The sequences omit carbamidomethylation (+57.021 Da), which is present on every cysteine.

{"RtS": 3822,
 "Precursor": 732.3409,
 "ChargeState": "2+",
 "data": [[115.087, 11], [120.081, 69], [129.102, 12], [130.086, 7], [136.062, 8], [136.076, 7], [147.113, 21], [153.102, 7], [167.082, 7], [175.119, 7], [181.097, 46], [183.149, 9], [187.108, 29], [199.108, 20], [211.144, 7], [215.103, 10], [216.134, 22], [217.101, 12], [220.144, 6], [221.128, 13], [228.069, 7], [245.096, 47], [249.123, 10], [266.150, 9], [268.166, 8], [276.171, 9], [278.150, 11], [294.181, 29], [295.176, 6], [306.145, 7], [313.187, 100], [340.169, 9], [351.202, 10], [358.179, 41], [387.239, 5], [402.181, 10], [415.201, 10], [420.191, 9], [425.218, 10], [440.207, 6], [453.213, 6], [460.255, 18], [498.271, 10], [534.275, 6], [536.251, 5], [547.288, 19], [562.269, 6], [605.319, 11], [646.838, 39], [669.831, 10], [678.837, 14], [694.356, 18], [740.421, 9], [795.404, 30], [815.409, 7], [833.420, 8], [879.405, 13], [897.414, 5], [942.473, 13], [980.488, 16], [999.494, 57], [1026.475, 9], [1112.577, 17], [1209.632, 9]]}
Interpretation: M[+15.9949]PLGFTFSFP[+15.9949]CK [0.65] / MP[+15.9949]LGFTFSFP[+15.9949]CK [0.05]
Precursor neutral mass: 1462.667 Da
Annotation for the first candidate: y1+ = 147.113; y3+ = 420.191; b2+ = 245.096; b3+ = 358.179; b4+ = 415.201; b5+ = 562.269; b8+ = 897.414; y1-H2O+ = 129.102; y1-NH3+ = 130.086; y3-H2O+ = 402.181; b2-CH4SO+ = 181.097; b3-CH4SO+ = 294.181; b3-H2O+ = 340.169; b4-CH4SO+ = 351.202; b5-CH4SO+ = 498.271; b8-CH4SO+ = 833.420; b8-H2O+ = 879.405; b9-CH4SO+ = 980.488; b9-H2O+ = 1026.475; a2+ = 217.101; a5+ = 534.275; internal PLG = 268.166; internal GFT = 306.145; internal GFTF = 453.213; imm F = 120.081

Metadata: Source organism: Mus musculus. Sample details: material: brain hemisphere dissociated cells; genotype: wild type (R6/2 littermate); treatment: not cross-linked; extract: oligo(dT) pull-down of RNA-bound peptides; method: Q Exactive HF, C18 nanoLC, DDA. The proteins underwent trypsin digestion. Fragmentation by HCD.